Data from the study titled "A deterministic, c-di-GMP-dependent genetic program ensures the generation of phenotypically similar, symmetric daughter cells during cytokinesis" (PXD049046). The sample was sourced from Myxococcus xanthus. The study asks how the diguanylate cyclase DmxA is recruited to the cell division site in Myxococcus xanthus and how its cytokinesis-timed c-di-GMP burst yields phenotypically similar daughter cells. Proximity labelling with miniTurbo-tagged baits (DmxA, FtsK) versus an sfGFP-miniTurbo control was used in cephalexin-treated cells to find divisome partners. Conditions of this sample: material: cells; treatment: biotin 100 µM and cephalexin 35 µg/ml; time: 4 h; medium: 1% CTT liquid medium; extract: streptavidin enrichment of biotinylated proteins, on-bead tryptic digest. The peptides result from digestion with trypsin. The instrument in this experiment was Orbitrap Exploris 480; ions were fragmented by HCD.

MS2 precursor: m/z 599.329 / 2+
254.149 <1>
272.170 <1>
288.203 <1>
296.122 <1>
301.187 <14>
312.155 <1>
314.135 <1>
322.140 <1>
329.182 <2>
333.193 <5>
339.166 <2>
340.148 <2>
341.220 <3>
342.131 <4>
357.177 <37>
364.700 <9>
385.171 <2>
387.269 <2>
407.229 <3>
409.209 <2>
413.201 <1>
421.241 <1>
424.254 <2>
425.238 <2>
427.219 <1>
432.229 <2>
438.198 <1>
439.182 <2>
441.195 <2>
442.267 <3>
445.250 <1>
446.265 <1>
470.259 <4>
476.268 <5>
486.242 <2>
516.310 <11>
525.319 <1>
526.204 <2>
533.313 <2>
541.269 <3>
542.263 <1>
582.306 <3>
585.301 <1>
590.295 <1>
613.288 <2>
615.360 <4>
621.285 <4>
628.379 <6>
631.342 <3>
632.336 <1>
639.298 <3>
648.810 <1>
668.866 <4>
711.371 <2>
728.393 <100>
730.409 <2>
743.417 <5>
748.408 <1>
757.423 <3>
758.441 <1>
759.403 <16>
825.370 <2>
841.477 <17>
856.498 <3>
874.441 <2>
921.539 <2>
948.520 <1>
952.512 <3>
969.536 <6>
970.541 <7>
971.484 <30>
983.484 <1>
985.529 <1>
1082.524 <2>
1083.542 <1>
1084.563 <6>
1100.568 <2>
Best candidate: LDQLPDEVLR
ID confidence: high
Elemental formula: C52H88N14O18 | Monoisotopic mass: 1196.6401 Da | Bond coverage: 8 of 9 | Source protein: Carbamoyl phosphate synthase large chain (carB, Q1D6Y8) | Residues: 482-491 | Protein's organism: Myxococcus xanthus
Peak assignments: 288.20: y2 | 387.27: y3 | 516.31: y4 | 631.34: y5 | 728.39: y6 | 364.70: y6²⁺ | 841.48: y7 | 421.24: y7²⁺ | 969.54: y8 | 1084.56: y9 | 357.18: b3 | 470.26: b4 | 711.37: y6-NH3 | 952.51: y8-NH3 | 476.27: y8-H2O²⁺ | 339.17: b3-H2O | 340.15: b3-NH3 | 329.18: a3 | 442.27: a4 | 342.13: int(PDE) | 441.20: int(PDEV) | 970.54: y8+i